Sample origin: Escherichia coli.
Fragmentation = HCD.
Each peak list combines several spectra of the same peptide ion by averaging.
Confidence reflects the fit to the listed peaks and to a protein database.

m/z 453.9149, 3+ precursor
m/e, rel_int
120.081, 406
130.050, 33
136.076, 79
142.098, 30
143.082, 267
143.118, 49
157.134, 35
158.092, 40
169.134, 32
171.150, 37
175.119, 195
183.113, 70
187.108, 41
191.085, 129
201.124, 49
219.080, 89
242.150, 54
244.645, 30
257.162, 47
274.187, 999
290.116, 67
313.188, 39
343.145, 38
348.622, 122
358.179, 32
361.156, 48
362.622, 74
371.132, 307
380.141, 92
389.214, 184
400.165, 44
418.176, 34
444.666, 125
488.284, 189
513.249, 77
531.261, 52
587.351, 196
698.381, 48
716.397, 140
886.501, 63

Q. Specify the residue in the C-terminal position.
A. Arginine (R).

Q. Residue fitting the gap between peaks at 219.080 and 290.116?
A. A residue mass of 71.037, that of alanine (A), matches the observed gap of 71.036.

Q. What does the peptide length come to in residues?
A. The peptide is 13 residues long.

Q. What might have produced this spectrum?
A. SMAALGIEVVDVR
Certainty: very strong
Could also be: none

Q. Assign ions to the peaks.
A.
y2: 274.187
internal AA: 143.082
y5: 587.351
y1: 175.119
y4: 488.284
y3: 389.214
y6: 716.397
a2: 191.085
b2: 219.080
b6-H2O: 513.249
b3: 290.116
y8: 886.501
internal ALG: 242.150
b6: 531.261
b4: 361.156
y6-H2O: 698.381
y2-NH3: 257.162
y1-NH3: 158.092
internal AALG: 313.188
b4-H2O: 343.145
y4++: 244.645